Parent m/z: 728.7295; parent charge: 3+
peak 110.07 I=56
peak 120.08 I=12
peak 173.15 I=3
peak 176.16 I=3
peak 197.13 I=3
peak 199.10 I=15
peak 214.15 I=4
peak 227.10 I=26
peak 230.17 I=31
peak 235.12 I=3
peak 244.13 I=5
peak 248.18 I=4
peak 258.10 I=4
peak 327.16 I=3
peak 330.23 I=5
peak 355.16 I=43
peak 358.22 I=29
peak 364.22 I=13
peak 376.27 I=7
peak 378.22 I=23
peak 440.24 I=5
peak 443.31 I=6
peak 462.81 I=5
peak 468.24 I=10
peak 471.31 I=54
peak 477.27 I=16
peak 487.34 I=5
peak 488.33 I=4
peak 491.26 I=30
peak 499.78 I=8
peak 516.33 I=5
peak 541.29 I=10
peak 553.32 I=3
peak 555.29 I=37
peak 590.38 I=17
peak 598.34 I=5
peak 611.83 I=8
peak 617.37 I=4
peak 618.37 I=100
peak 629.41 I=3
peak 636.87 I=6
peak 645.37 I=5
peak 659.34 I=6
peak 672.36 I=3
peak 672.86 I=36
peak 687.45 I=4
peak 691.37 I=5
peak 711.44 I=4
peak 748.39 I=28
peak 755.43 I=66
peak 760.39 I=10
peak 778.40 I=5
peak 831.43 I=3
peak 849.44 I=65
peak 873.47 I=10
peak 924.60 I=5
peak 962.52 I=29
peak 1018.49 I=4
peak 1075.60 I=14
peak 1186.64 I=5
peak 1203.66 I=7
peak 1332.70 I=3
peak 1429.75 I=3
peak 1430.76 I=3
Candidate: [TMT6plex]-QLFHPEQLITGK[TMT6plex]EDA - high
Modifications: a TMT 6/10/11-plex tag on the N-terminus and a TMT 6/10/11-plex tag on K12; Elemental formula: C93[13C]8H160N22[15N]2O29; Theoretical neutral mass: 2183.1992 Da; Error: -14.9 ppm; Intensity explained: 79%; Bonds covered: 11 of 14; Observed mass: 2183.167 Da
What each peak is:
618.37: b3
755.43: b4
849.44: y6
110.07: imm(H)
471.31: b2
355.16: internal PEQ
555.29: b7^2
230.17: whole tag
491.26: b6^2
962.52: y7
358.22: b1
748.39: y5
227.10: internal PE
378.22: b4^2
590.38: a3
199.10: internal PE-CO
1075.60: y8
120.08: imm(F)
468.24: internal PEQL
611.83: b8^2
1203.66: y9
443.31: a2
659.34: internal GK[TMT6plex]ED
516.33: internal TGK[TMT6plex]
1186.64: y9-NH3
691.37: y4
330.23: a1
645.37: internal TGK[TMT6plex]E
258.10: internal EQ
1430.76: y11 13C
1429.75: y11
1332.70: y10
629.41: internal ITGK[TMT6plex]
235.12: internal HP
831.43: y6-H2O

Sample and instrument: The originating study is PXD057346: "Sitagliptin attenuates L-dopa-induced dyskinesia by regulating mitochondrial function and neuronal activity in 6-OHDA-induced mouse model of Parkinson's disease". Origin (species): Mus musculus. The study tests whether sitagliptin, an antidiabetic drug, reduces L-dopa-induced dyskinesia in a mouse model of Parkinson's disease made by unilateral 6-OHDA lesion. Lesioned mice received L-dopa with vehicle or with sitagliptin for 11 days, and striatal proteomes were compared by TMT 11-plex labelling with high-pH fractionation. Sample details: run type: fraction series; material: striatum; mixed conditions: vehicle + L-dopa and sitagliptin + L-dopa; fraction: fraction 05. Digestion enzyme: trypsin. MS instrument: Orbitrap Exploris 240 | fragmentation: HCD.